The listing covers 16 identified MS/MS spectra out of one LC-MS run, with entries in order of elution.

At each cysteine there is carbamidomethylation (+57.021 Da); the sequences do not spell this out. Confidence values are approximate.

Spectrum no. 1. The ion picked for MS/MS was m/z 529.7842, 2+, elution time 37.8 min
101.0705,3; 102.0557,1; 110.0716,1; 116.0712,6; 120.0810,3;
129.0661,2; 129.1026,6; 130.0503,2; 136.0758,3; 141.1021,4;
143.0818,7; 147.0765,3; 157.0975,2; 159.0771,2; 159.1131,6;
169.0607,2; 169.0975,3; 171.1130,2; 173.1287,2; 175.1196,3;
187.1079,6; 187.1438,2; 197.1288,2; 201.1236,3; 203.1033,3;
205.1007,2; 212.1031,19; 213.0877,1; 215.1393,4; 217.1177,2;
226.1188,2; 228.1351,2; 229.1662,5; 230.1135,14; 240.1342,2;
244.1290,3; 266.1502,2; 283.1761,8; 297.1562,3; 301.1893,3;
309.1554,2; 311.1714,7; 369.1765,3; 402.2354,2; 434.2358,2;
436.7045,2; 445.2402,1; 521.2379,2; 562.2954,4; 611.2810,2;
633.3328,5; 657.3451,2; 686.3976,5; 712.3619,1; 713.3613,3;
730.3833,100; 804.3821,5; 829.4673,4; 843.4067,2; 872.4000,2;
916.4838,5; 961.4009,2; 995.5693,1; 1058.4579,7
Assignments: 175.1196: y1, 434.2358: y4, 562.2954: y5, 633.3328: y6, 730.3833: y7, 916.4838: y9, 143.0818: b2, 230.1135: b3, 712.3619: b8, 713.3613: y7-NH3, 212.1031: b3-H2O, 311.1714: b4-H2O, 141.1021: internal PA-CO, 159.0771: internal AS, 159.1131: internal SV-CO, 169.0975: internal PA, 187.1079: internal SV, 197.1288: internal VP, 297.1562: internal PAQ, 101.0705: imm. Q
Candidate peptides:
* AASVPAQSTAR [0.99]
Chemical formula: C43H75N15O16
Source protein: Apoptosis-associated speck-like protein containing a CARD (Pycard, Q9EPB4)

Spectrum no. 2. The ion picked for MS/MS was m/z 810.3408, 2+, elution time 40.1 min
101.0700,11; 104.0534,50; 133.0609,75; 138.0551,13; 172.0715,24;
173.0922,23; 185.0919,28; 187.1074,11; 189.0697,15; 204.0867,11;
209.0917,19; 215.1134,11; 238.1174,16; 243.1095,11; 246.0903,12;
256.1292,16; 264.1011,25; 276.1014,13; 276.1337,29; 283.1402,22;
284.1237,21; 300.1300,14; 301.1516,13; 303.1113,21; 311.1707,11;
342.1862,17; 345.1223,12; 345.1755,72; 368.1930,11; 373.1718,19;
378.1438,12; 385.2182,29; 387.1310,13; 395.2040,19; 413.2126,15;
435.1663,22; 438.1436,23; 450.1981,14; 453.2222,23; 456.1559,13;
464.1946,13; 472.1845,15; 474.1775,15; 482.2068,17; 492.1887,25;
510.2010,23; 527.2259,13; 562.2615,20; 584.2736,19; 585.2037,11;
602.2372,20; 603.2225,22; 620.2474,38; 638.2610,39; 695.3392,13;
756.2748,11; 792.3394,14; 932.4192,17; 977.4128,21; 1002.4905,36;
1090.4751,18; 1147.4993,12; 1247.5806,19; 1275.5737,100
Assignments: 133.0609: y1, 264.1011: y2, 378.1438: y4, 435.1663: y5, 172.0715: b3, 243.1095: b4, 300.1300: b5, 413.2126: b6, 584.2736: b8, 246.0903: y2-H2O, 303.1113: y3-H2O, 395.2040: b6-H2O, 215.1134: a4, 385.2182: a6, 101.0700: imm. Q, 104.0534: imm. M
Candidate peptides:
* GGGAGLGNNQGGNMGGGMN [0.90]
Chemical formula: C60H98N24O25S2
Source protein: TAR DNA-binding protein 43 (Tardbp, Q921F2)

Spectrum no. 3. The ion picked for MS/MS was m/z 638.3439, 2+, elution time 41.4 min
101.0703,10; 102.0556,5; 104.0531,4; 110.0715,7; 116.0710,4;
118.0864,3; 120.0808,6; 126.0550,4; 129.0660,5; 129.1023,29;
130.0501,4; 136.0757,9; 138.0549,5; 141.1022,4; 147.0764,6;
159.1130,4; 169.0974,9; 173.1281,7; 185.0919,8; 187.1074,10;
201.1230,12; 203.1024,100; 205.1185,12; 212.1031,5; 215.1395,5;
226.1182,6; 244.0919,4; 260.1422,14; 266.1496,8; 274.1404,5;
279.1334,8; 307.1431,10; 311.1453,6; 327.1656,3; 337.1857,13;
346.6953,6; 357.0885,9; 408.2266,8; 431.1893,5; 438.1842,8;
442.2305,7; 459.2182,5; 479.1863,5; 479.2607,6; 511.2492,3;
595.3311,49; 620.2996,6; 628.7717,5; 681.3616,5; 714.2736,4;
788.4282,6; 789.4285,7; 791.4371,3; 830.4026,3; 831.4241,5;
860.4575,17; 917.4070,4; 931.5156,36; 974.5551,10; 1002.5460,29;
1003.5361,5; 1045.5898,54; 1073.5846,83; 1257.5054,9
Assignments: 203.1024: y2, 274.1404: y3, 681.3616: y8, 595.3311: b6, 346.6953: b7++, 789.4285: b8, 931.5156: b10, 1002.5460: b11, 1073.5846: b12, 185.0919: y2-H2O, 327.1656: y4-H2O, 974.5551: a11, 1045.5898: a12, 141.1022: internal AP-CO, 169.0974: internal AP, 226.1182: internal QP, 266.1496: internal PPA, 337.1857: internal PPAA, 408.2266: internal PPAAA, 479.2607: internal PPAAAA, 101.0703: imm. Q
Candidate peptides:
* RAPAAQPPAAAAPS [0.99]
Chemical formula: C55H90N18O17

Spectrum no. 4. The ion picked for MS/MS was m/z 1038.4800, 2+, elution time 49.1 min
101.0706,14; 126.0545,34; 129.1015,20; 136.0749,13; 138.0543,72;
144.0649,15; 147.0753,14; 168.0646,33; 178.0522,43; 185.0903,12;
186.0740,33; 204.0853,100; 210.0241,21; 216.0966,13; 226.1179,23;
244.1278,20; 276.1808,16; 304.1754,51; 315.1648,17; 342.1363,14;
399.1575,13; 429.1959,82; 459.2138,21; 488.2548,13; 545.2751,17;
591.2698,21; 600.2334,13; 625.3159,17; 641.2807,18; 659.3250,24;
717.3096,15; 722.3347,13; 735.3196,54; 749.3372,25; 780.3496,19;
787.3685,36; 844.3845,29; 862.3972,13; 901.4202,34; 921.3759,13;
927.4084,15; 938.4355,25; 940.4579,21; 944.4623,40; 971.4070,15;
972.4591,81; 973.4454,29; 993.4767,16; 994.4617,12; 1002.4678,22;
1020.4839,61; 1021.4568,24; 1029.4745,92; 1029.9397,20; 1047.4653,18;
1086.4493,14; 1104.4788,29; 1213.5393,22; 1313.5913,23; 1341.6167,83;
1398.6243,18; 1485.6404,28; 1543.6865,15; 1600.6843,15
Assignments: 591.2698: y8, 735.3196: y10, 1047.4653: y13, 1104.4788: y14, 304.1754: b2, 488.2548: b4, 545.2751: b5, 659.3250: b6, 787.3685: b7, 844.3845: b8, 901.4202: b9, 972.4591: b10, 1029.4745: b11, 1213.5393: b13, 1341.6167: b14, 1398.6243: b15, 1485.6404: b16, 244.1278: y3-H2O, 459.2138: y6-H2O, 717.3096: y10-H2O, 1086.4493: y14-H2O, 927.4084: b22-H2O++, 971.4070: b23-NH3++, 276.1808: a2, 944.4623: a10, 1029.9397: prec-NH3++, 216.0966: internal GGT, 226.1179: internal AGP, 101.0706: imm. Q
Candidate peptides:
* RFPSGNQGGAGPSQGSGGGTGGSV [0.90]
Chemical formula: C83H130N30O33
Source protein: Transitional endoplasmic reticulum ATPase (Vcp, Q01853)

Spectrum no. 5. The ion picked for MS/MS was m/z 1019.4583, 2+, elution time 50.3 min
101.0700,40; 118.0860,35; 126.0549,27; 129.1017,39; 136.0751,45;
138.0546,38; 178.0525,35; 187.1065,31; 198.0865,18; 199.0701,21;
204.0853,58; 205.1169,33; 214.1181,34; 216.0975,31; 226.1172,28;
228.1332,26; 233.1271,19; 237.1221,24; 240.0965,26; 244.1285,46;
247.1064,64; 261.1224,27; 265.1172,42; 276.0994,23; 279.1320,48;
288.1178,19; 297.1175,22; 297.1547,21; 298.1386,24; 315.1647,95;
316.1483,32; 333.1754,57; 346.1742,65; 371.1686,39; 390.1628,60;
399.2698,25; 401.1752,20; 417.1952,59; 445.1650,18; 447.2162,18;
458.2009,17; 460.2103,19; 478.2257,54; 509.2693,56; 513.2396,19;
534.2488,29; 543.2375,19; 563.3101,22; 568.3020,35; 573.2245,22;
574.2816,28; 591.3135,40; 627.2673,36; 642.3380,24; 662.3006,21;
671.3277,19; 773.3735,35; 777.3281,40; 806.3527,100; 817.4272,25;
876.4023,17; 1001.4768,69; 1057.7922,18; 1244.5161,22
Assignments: 118.0860: y1, 205.1169: y2, 333.1754: y3, 662.3006: y7, 777.3281: y8, 876.4023: y9, 265.1172: b2, 478.2257: b4, 591.3135: b5, 187.1065: y2-H2O, 315.1647: y3-H2O, 316.1483: y3-NH3, 247.1064: b2-H2O, 346.1742: b3-H2O, 460.2103: b4-H2O, 574.2816: b5-NH3, 237.1221: a2, 401.1752: internal SGQQ, 101.0700: imm. Q, 136.0751: imm. Y
Candidate peptides:
* YTVNINGNDGNVDGSGQQSV [0.90]
Chemical formula: C82H128N26O35
Source protein: Gastrokine-1 (Gkn1, Q9CR36)

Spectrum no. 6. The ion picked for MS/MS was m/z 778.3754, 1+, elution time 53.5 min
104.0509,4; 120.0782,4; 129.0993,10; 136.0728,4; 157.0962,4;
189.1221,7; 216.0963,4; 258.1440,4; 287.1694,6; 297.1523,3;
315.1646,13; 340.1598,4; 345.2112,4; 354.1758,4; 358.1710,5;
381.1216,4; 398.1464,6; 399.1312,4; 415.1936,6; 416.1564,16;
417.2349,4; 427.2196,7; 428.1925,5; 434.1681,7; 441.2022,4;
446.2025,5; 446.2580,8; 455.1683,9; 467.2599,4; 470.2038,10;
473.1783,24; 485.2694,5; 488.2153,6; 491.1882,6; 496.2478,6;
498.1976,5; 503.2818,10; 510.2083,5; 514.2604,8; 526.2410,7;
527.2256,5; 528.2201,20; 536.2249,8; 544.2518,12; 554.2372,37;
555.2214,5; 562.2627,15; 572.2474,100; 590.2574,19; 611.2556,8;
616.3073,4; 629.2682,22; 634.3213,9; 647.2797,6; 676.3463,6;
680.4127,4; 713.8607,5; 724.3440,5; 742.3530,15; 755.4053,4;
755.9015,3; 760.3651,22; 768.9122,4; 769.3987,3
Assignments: 189.1221: y2, 345.2112: y4, 446.2580: y5, 503.2818: y6, 634.3213: y7, 434.1681: b5, 491.1882: b6, 590.2574: b7, 647.2797: b8, 485.2694: y6-H2O, 616.3073: y7-H2O, 416.1564: b5-H2O, 473.1783: b6-H2O, 572.2474: b7-H2O, 629.2682: b8-H2O, 562.2627: a7, 760.3651: prec-H2O, 157.0962: internal GV, 216.0963: internal GTG, 258.1440: internal TGV, 315.1646: internal GTGV, 104.0509: imm. M
Candidate peptides:
* GSMGTGVGL [0.99]
Chemical formula: C31H55N9O12S
Source protein: Keratin, type II cytoskeletal 8 (Krt8, P11679)

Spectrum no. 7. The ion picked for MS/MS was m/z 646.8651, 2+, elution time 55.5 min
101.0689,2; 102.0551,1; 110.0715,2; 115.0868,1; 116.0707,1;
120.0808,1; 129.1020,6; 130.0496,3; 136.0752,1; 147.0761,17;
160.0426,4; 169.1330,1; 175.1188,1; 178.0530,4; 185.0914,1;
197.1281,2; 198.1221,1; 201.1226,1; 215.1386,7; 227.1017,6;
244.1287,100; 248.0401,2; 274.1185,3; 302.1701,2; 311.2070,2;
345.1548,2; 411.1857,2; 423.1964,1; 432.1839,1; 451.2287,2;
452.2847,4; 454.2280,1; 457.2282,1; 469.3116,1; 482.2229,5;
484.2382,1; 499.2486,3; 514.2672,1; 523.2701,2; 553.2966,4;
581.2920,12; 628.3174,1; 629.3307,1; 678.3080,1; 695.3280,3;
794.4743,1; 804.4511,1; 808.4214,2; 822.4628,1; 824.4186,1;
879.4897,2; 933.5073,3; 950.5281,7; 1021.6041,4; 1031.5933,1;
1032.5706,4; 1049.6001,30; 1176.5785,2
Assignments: 147.0761: y1, 244.1287: y2, 824.4186: y8, 469.3116: b4, 879.4897: b8, 950.5281: b9, 1049.6001: b10, 130.0496: y1-NH3, 227.1017: y2-NH3, 452.2847: b4-NH3, 933.5073: b9-NH3, 1031.5933: b10-H2O, 1032.5706: b10-NH3, 1021.6041: a10, 169.1330: internal VP-CO, 185.0914: internal PS, 197.1281: internal VP, 411.1857: internal PPSE, 482.2229: internal PPSEA, 484.2382: internal PSEAV, 581.2920: internal PPSEAV, 102.0551: imm. E
Candidate peptides:
* KILNPPSEAVPQ [0.90]
Chemical formula: C58H97N15O18
Source protein: BPI fold-containing family A member 2 (Bpifa2, P07743)

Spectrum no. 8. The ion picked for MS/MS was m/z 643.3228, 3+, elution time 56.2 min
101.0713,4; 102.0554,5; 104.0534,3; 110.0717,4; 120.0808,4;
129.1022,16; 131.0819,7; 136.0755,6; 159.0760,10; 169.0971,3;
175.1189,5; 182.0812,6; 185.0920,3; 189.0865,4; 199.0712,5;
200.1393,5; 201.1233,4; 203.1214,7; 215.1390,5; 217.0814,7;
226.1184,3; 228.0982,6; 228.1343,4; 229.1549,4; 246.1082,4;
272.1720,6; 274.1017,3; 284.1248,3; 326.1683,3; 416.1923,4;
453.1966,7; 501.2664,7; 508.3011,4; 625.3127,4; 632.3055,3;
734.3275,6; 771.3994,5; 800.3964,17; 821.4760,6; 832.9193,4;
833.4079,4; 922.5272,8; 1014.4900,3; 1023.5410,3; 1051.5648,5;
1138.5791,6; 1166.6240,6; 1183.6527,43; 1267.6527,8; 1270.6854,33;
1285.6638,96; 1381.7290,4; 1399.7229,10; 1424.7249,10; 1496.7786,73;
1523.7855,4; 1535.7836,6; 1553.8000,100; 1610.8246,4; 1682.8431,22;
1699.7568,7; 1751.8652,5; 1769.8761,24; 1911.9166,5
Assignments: 175.1189: y1, 1183.6527: y12, 1270.6854: y13, 1399.7229: y14, 1496.7786: y15, 1553.8000: y16, 1682.8431: y17, 1769.8761: y18, 159.0760: b2, 246.1082: b3, 1166.6240: y12-NH3, 1535.7836: y16-H2O, 832.9193: y17-H2O++, 833.4079: y17-NH3++, 1751.8652: y18-H2O, 228.0982: b3-H2O, 131.0819: a2, 185.0920: internal SP, 189.0865: internal SE-CO, 199.0712: internal SE-H2O, 217.0814: internal SE, 228.1343: internal VAG, 274.1017: internal SEG, 284.1248: internal EGP, 102.0554: imm. E
Candidate peptides:
* SASEGPESPGSSRPSVAGLR [0.90]
Chemical formula: C78H130N26O31
Source protein: PDZ and LIM domain protein 5 (Pdlim5, Q8CI51)

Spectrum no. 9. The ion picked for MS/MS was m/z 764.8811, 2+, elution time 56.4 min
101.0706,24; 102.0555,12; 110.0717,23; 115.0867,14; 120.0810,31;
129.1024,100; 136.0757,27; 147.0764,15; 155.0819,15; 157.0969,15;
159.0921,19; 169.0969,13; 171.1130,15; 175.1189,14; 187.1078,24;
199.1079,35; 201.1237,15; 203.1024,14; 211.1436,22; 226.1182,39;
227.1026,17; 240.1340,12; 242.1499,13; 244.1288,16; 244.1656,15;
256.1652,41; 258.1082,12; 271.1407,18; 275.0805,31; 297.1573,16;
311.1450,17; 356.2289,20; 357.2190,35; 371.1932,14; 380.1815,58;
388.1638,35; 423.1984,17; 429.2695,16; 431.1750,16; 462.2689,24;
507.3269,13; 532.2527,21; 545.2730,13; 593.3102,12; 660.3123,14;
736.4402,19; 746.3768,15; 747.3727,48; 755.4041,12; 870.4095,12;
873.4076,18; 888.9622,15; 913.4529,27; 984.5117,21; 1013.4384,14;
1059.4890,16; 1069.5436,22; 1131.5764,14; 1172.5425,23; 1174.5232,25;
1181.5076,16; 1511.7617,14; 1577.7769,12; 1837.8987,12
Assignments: 357.2190: y3, 1059.4890: y10, 1174.5232: y11, 157.0969: b2, 256.1652: b3, 913.4529: b9, 1172.5425: b12, 242.1499: y2-H2O, 129.1024: a2, 371.1932: internal GVVD, 101.0706: imm. Q, 102.0555: imm. E
Candidate peptides:
* VGVVDGEKEGDSPQL [0.90]
Chemical formula: C64H105N17O26
Source protein: Villin-1 (Vil1, Q62468)

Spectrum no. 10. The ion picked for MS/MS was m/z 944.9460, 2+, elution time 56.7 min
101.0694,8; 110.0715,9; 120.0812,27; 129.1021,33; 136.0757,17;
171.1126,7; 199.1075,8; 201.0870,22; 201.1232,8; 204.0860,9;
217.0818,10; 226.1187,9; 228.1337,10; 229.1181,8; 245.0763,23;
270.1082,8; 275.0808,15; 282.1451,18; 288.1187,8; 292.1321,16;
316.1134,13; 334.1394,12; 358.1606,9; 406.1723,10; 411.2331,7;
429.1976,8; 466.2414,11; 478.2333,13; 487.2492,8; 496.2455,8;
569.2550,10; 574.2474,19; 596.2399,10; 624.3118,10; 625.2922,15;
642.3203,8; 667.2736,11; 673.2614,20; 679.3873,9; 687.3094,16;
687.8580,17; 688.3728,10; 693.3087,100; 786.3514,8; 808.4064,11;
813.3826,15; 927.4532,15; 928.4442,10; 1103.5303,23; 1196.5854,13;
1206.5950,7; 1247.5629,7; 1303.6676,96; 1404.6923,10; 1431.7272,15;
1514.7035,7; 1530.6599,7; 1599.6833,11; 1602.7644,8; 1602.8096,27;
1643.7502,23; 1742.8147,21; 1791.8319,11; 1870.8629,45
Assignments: 693.3087: y6, 1103.5303: y10, 245.0763: b2, 358.1606: b3, 673.2614: b6, 786.3514: b7, 1196.5854: b11, 1514.7035: y14-NH3, 217.0818: a2, 316.1134: internal DEA, 411.2331: internal PNKA, 429.1976: internal IDEA, 574.2474: internal PPTYD, 136.0757: imm. Y
Candidate peptides:
* DEIDEALPNKAPPTYDT [0.90]
Chemical formula: C82H125N19O32
Source protein: Cytochrome P450 3A11 (Cyp3a11, Q64459)

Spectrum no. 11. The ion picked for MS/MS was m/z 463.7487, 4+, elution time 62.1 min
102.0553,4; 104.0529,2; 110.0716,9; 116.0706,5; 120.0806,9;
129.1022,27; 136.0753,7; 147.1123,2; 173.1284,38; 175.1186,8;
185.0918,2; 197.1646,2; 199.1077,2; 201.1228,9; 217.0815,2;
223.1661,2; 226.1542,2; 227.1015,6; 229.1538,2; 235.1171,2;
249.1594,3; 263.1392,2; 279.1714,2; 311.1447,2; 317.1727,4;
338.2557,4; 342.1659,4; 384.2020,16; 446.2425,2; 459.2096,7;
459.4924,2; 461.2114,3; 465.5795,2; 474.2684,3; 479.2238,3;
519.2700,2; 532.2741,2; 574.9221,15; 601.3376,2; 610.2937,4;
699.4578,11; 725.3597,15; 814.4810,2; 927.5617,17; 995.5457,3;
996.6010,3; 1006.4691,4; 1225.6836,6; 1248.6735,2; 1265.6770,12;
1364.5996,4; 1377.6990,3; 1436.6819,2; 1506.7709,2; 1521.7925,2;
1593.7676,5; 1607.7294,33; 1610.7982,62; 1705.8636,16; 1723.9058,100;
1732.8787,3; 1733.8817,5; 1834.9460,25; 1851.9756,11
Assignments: 175.1186: y1, 474.2684: y4, 995.5457: y8, 1265.6770: y10, 465.5795: y11+++, 1610.7982: y13, 1723.9058: y14, 1248.6735: y10-NH3, 1377.6990: y11-NH3, 1506.7709: y12-NH3, 1593.7676: y13-NH3, 1705.8636: y14-H2O, 342.1659: b6-H2O++, 459.4924: prec-NH3++++, 1851.9756: prec, 173.1284: internal LS-CO, 201.1228: internal LS, 217.0815: internal SE, 459.2096: internal LSEE, 102.0553: imm. E, 110.0716: imm. H
Candidate peptides:
* KLSEENRHLRDEGLR [0.98]
Chemical formula: C76H130N28O26
Source protein: Vesicle-associated membrane protein-associated protein A (Vapa, Q9WV55)

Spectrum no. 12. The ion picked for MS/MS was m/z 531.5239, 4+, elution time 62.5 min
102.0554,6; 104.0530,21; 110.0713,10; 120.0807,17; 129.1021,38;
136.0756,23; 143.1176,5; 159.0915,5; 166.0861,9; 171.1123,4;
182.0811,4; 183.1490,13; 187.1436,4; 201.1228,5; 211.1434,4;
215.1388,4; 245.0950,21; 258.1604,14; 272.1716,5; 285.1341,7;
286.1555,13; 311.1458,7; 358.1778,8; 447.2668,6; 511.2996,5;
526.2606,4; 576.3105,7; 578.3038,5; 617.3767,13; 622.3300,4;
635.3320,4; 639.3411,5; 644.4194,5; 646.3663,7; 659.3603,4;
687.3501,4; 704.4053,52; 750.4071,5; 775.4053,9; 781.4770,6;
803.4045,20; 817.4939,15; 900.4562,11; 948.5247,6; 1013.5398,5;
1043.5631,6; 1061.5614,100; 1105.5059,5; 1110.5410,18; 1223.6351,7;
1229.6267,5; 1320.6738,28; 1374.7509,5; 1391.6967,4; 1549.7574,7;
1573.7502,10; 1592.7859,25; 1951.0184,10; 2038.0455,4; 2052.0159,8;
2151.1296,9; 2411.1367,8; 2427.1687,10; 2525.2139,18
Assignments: 166.0861: y1, 750.4071: y6, 1110.5410: y10, 1223.6351: y11, 1320.6738: y12, 511.2996: b4, 803.4045: b6, 900.4562: b7, 1013.5398: b8, 1573.7502: b14, 775.4053: a6, 102.0554: imm. E, 120.0807: imm. F, 136.0756: imm. Y
Candidate peptides:
* RKPEYEPIGSTDEAQKKF [0.90]
Chemical formula: C94H147N25O31
Source protein: ADP-ribosylation factor GTPase-activating protein 3 (Arfgap3, Q9D8S3)

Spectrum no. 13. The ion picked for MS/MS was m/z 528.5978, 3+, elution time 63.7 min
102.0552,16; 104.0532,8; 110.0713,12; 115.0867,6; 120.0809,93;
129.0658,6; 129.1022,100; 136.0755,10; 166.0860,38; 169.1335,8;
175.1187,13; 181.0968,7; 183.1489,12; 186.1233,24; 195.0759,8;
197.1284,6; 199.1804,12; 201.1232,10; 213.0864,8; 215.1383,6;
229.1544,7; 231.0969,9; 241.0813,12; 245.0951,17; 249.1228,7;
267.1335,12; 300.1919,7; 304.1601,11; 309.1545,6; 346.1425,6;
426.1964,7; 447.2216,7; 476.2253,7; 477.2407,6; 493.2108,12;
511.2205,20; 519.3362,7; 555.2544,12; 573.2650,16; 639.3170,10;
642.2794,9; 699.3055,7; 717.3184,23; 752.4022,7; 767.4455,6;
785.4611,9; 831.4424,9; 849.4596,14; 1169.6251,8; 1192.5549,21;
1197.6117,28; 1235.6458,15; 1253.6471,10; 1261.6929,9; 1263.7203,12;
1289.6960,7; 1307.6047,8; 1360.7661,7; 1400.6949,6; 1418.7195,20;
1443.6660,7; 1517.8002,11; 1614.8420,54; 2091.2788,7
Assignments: 166.0860: y1, 267.1335: y2, 511.2205: y4, 639.3170: y5, 752.4022: y6, 849.4596: y7, 249.1228: y2-H2O, 447.2216: y4-CH4SO, 493.2108: y4-H2O, 785.4611: y7-CH4SO, 831.4424: y7-H2O, 1261.6929: y12-CH4SO, 241.0813: b2-H2O, 426.1964: b4-H2O, 573.2650: b5-H2O, 717.3184: b7-H2O, 1253.6471: b12-CH4SO, 1400.6949: b13-H2O, 102.0552: a1, 231.0969: a2, 346.1425: internal PM[Oxidation]T, 104.0532: imm. M, 120.0809: imm. F
Candidate peptides:
* EEGKFSGPLKPM[Oxidation]TF [0.90]
Chemical formula: C72H110N16O22S
Source protein: Cadherin-17 (Cdh17, Q9R100)

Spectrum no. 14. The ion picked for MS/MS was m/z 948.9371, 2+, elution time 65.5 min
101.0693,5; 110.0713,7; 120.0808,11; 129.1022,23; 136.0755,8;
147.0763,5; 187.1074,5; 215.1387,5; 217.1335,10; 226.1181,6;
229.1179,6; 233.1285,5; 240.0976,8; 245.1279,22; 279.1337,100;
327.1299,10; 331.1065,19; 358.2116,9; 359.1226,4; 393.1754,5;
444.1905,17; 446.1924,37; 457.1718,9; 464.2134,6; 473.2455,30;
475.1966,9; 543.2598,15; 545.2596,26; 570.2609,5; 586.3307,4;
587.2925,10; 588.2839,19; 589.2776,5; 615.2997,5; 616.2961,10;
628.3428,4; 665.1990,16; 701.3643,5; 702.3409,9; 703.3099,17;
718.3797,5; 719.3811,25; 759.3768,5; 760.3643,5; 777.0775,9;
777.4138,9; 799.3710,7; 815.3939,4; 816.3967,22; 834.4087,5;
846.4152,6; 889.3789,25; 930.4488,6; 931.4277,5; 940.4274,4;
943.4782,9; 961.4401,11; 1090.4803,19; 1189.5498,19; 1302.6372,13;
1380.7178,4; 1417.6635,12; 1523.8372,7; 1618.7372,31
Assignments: 279.1337: y2, 393.1754: y3, 628.3428: b5, 759.3768: b6, 846.4152: b7, 961.4401: b8, 1090.4803: b9, 1189.5498: b10, 1302.6372: b11, 1417.6635: b12, 1618.7372: b14, 940.4274: prec-NH3++, 101.0693: imm. Q, 136.0755: imm. Y
Candidate peptides:
* TRIQEMSDEVLDSNPY [0.99]
Chemical formula: C79H125N21O31S
Source protein: Ubiquitin-like modifier-activating enzyme 5 (Uba5, Q8VE47)

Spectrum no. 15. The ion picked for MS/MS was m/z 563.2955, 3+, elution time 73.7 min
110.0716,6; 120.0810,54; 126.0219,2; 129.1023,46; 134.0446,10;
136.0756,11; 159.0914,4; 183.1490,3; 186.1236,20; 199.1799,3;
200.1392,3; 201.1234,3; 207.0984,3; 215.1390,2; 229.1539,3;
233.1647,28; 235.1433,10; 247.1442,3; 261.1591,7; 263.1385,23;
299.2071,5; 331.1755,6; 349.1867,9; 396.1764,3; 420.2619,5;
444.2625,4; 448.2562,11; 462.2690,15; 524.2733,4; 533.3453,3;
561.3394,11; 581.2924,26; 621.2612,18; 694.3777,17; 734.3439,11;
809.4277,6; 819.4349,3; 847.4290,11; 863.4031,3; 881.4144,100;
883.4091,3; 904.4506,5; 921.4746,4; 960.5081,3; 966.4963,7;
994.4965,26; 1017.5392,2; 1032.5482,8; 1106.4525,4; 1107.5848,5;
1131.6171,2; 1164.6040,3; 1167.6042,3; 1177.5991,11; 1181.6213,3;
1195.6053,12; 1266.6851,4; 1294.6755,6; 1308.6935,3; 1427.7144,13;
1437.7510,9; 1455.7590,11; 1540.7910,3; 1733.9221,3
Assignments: 134.0446: y1, 396.1764: y3, 524.2733: y4, 581.2924: y5, 694.3777: y6, 1427.7144: y12, 1540.7910: y13, 261.1591: b2, 881.4144: b7, 994.4965: b8, 1107.5848: b9, 1164.6040: b10, 1455.7590: b12, 331.1755: b5-H2O++, 863.4031: b7-H2O, 1437.7510: b12-H2O, 233.1647: a2, 186.1236: internal GK, 235.1433: internal YV-CO, 263.1385: internal YV, 299.2071: internal LGK, 349.1867: internal GKY, 448.2562: internal GKYV, 462.2690: internal LGKY, 120.0810: imm. F, 136.0756: imm. Y
Candidate peptides:
* FLFRDSDILGKYVD [0.99]
Chemical formula: C79H118N18O23
Source protein: 10 kDa heat shock protein, mitochondrial (Hspe1, Q64433)

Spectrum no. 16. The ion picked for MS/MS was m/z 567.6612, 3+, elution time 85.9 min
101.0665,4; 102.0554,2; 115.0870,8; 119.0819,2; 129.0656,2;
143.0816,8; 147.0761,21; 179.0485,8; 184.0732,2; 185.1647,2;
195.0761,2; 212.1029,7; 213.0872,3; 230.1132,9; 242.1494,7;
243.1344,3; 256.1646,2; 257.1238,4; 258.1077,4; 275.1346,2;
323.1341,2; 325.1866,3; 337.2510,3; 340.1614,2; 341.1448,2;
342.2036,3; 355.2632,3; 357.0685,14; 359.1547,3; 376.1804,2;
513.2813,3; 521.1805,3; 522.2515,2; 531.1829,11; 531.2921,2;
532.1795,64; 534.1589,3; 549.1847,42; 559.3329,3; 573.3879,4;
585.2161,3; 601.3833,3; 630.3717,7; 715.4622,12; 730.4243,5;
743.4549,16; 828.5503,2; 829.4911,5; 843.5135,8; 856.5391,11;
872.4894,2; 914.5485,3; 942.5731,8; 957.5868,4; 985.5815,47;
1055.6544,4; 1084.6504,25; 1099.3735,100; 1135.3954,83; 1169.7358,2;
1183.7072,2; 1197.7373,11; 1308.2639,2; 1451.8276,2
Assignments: 147.0761: y2, 275.1346: y3, 376.1804: y4, 143.0816: b2, 256.1646: b3, 559.3329: b5, 630.3717: b6, 743.4549: b7, 856.5391: b8, 985.5815: b9, 1084.6504: b10, 1197.7373: b11, 129.0656: y2-H2O, 257.1238: y3-H2O, 258.1077: y3-NH3, 359.1547: y4-NH3, 115.0870: a2, 715.4622: a7, 957.5868: a9, 1169.7358: a11, 342.2036: internal LEV, 102.0554: imm. E
Candidate peptides:
* AAIFRAILEVLQTQGA [0.99]
Chemical formula: C77H129N21O22
Source protein: Triokinase/FMN cyclase (Tkfc, Q8VC30)

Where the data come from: The sample was taken from Mus musculus. No protease was added before measurement. Acquisition instrument: Q Exactive.